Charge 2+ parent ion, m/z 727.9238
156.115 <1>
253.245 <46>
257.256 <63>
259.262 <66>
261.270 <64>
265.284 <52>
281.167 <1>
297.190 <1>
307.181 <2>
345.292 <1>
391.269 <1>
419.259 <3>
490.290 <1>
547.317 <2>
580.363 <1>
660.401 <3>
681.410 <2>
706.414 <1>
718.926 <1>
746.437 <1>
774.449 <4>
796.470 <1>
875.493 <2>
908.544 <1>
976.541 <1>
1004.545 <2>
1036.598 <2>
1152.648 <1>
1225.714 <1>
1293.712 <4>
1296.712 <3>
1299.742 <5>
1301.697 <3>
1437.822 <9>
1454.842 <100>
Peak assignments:
- y2, 580.363
- y3, 681.410
- y5, 908.544
- y6, 1036.598
- b1, 419.259
- b2, 547.317
- b4, 774.449
- b5, 875.493
- b6, 1004.545
- a1, 391.269
- a6, 976.541
- parent-H2O++, 718.926
- parent, 1454.842
Ranked matches:
1. [+304.2071]-NQNLTEK[+304.2071] | 0.90
Modifications: a TMTpro tag on the N-terminus and a TMTpro tag on K7
Chemical formula: C50[13C]14H109N13[15N]4O20
Calculated monoisotopic mass: 1453.8386 Da
Precursor mass error: -3.8 ppm
Explained intensity: 27%
Organism: Cricetulus griseus
Measured neutral mass: 1453.833 Da
Residues the ladder does not order: N3-L4

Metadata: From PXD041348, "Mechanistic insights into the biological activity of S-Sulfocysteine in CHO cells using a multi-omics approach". The sample analysed here came from Cricetulus griseus. Conditions of this sample: run type: fraction series; strain: CHO-K1 GS; material: cells; extract: tryptic peptides, high pH reversed-phase fraction; fraction: fraction 3. Protease for the digest: trypsin. Mass spectrometer used: timsTOF Pro.